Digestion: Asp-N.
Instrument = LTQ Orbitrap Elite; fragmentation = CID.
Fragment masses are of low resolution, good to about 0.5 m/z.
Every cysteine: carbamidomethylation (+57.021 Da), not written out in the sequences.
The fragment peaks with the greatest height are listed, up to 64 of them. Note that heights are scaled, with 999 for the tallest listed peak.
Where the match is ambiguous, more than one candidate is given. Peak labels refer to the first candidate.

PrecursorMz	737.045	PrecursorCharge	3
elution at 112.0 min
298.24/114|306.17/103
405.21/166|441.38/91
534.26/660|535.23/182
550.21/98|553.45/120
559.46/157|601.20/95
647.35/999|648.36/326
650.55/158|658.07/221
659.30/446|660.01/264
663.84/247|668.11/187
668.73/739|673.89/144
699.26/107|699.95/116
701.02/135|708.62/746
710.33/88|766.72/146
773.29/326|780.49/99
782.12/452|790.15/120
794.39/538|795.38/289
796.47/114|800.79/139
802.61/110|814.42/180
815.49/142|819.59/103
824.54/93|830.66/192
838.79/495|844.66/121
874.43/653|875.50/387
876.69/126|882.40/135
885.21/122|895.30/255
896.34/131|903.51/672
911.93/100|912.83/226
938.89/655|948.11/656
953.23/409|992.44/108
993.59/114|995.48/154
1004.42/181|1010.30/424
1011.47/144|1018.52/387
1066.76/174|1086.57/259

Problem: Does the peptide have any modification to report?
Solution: No.

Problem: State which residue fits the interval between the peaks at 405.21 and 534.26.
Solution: The distance between the peaks is 129.05, which fits the residue mass of glutamate (E), 129.04.

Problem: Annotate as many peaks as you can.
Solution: y2+ at 306.17, y3+ at 405.21, y4+ at 534.26, y4+ 13C at 535.23, b5+ at 550.21, y5+ at 647.35, y5+ 13C at 648.36, b12++ at 658.07, y11++ at 668.73, b13++ at 708.62, b14++ at 782.12, y6+ at 794.39, y6+ 13C at 795.38, y14++ at 830.66, b15++ at 838.79, b8+ at 874.43, b8+ 13C at 875.50, y7+ at 895.30, y7+ 13C at 896.34, y15++ at 911.93, y8-H2O+ at 992.44, y8+ at 1010.30, y8+ 13C at 1011.47, b10+ at 1086.57

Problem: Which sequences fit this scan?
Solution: DSIAYKPVPDLDTFIEVMR
Reliability: 0.99
Alternatives: none

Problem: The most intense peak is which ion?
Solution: That's y5+ at m/z 647.35, in other words the last 5 residues (IEVMR), charge 1+.

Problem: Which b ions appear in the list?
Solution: b5, b8, b10, b12, b13, b14 and b15.

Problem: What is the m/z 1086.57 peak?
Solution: The identity of the m/z 1086.57 peak is b10+: the first 10 residues (DSIAYKPVPD), charge 1+.